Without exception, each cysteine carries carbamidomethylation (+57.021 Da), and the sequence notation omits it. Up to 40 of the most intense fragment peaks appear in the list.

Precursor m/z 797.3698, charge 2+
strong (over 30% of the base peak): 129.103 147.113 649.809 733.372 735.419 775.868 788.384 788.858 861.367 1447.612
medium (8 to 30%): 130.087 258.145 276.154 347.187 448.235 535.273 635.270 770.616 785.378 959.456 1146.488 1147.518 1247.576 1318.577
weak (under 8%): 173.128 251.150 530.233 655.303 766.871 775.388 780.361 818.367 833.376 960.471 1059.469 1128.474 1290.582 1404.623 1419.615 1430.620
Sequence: (+43.01)-FRQCPEPTSTAEK
Assignment confidence: near certain
Modifications: carbamylation on the N-terminus | Calculated monoisotopic mass: 1592.7253 Da | Precursor error: -0.2 ppm | Matched intensity: 62% | Source protein: Probable helicase senataxin (SETX, Q7Z333) | Residues: 1274-1286 | Organism: Homo sapiens | Order not fixed by the main ion series: F1-R2, Q3-C4, P5-E6, P7-T8, T10-A11
Identified fragments:
y1-H2O 129.103
y1-NH3 130.087
y1 147.113
y2-H2O 258.145
y2 276.154
b2 347.187
y4 448.235
b8++ 530.233
y5 535.273
b4 635.270
y7 733.372
parent-NH3++ 788.858
a6 833.376
b6 861.367
y9 959.456
b8 1059.469
b9-H2O 1128.474
b9 1146.488
y11 1247.576
a11 1290.582
b11 1318.577
b12-NH3 1430.620
b12 1447.612

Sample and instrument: Taxon: Homo sapiens. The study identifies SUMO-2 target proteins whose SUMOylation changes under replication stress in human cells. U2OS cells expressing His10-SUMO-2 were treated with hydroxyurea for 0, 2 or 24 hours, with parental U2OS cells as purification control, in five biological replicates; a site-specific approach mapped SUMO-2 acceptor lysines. Conditions of this sample: strain: U2OS; treatment: untreated; time: 0 h; extract: His10-SUMO-2 conjugate purification (denaturing). Peptides were produced with trypsin as the protease. Fragmentation technique: HCD.